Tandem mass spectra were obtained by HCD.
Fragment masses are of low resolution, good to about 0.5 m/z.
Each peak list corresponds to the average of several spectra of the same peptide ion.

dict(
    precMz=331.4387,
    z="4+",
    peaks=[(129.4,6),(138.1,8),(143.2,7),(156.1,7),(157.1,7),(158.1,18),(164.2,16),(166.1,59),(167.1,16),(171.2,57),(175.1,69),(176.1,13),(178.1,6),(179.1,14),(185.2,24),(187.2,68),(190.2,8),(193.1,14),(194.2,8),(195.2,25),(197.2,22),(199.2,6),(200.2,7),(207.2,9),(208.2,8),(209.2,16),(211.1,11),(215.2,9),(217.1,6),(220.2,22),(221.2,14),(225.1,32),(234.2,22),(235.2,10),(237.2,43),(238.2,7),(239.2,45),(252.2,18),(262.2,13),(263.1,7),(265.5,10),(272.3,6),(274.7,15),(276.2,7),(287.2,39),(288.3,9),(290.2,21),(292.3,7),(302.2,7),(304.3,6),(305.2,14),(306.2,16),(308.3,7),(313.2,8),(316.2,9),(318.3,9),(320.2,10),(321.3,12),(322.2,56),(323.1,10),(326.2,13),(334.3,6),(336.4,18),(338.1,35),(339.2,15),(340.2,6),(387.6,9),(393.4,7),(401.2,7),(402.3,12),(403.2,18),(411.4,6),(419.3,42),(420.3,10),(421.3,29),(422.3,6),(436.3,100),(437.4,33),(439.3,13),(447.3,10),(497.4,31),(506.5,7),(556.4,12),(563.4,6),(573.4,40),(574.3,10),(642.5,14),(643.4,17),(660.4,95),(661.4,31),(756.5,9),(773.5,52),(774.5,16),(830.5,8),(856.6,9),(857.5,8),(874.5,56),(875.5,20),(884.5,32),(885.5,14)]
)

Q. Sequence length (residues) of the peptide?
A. The peptide has 11 residues.

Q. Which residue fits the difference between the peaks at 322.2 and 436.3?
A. A residue mass of 114.0, that of asparagine (N), matches the observed gap of 114.1.

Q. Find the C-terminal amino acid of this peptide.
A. Arginine (R).

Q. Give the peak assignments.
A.
| m/z | ion |
|---|---|
| 175.1 | y1 |
| 225.1 | b4++ |
| 287.2 | y4++ |
| 304.3 | y2-H2O |
| 305.2 | y2-NH3 |
| 322.2 | y2 |
| 338.1 | y8+++ |
| 436.3 | y3 |
| 437.4 | y3 isotope |
| 506.5 | y8++ |
| 573.4 | y4 |
| 574.3 | y4 isotope |
| 660.4 | y5 |
| 661.4 | y5 isotope |
| 773.5 | y6 |
| 774.5 | y6 isotope |
| 874.5 | y7 |
| 875.5 | y7 isotope |

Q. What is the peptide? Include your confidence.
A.
1) IVVHTLSHNFR - very high

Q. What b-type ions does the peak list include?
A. b4.

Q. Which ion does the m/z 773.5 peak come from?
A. The signal at m/z 773.5 is annotated y6: the last 6 residues (LSHNFR), charge 1+.

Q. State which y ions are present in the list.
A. y1, y2, y3, y4, y5, y6, y7 and y8.